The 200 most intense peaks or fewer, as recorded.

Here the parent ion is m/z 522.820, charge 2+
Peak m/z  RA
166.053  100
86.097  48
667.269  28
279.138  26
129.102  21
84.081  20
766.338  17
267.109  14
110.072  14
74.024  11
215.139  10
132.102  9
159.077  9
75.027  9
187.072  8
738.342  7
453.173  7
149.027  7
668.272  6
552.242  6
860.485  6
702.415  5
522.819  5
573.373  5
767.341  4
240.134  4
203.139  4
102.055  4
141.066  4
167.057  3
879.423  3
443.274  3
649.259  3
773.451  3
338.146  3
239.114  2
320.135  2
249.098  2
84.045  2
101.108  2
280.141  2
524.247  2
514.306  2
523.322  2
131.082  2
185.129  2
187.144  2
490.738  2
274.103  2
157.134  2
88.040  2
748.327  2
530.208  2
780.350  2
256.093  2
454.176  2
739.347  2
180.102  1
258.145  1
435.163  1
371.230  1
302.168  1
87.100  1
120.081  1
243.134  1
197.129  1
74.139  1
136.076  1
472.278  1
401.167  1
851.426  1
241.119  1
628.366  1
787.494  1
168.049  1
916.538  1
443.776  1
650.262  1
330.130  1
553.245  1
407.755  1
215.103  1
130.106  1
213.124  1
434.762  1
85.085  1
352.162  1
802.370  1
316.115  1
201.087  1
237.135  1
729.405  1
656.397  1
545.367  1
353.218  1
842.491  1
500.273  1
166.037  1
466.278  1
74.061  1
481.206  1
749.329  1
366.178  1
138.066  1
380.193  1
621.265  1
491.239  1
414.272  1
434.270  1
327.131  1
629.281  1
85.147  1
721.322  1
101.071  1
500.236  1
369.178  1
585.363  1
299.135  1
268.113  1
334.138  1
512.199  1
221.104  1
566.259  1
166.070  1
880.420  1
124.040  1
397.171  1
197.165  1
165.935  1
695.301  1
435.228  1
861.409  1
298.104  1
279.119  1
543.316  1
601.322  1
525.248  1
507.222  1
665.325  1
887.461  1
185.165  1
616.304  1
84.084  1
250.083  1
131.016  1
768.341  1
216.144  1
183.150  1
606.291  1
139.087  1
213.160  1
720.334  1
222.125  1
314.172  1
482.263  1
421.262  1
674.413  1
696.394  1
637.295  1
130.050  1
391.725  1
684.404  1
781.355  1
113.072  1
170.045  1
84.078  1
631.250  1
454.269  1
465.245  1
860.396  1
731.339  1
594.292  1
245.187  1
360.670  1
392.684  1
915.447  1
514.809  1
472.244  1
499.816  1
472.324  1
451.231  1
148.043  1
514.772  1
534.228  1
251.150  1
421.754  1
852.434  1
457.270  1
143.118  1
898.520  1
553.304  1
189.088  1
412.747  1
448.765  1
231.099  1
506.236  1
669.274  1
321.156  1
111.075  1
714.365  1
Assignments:
immonium T 74.061
immonium E-H2O 84.045
immonium K-NH3 84.081
immonium K-NH3 isotope 85.085
immonium L/I 86.097
immonium L/I isotope 87.100
a1 101.108
immonium E 102.055
y1 132.102
y2-H2O 185.129
y2 203.139
b2-H2O 240.134
b2-NH3 241.119
b2 258.145
b3-H2O 353.218
b3 371.230
b7-H2O++ 412.747
b7++ 421.754
b8++ 457.270
a4 472.278
b4-H2O 482.263
b4 500.273
parent-NH3++ 514.306
parent-NH3++ isotope 514.809
parent++ 522.819
parent++ isotope 523.322
y5 545.367
b5 628.366
y6-H2O 656.397
y6 674.413
y7 787.494
y8-H2O 898.520
y8 916.538
Suggested sequence: KELEKTLAL
Match probability: 99%
Molecular formula: C47H85N11O15
Calculated mass: 1043.6227 Da
Explained intensity: 21%
Bond coverage: 7 of 8
Source protein: LYR motif-containing protein 2 (LYRM2, Q9NU23)
Measured neutral mass: 1043.625 Da
Order taken from the database: T6-L7
Likely interfering peptide: HEADVDVLM(ox), charge 2, m/z 522.74; its peaks: y1 166.053, b2 267.109, y2 279.138, b3 338.146, b4 453.173, b5 552.242, b6 667.269, b7 766.338, b8 879.423

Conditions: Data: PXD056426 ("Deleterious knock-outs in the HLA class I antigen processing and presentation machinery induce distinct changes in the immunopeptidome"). In terms of species, the sample is from Homo sapiens. Recorded for this sample: strain: HAP1; material: cultured cells; extract: HLA class I immunopeptides (W6/32 immunoprecipitation). Enzyme field: none; sample not digested. Instrument used: Q Exactive HF. Fragmentation used: HCD.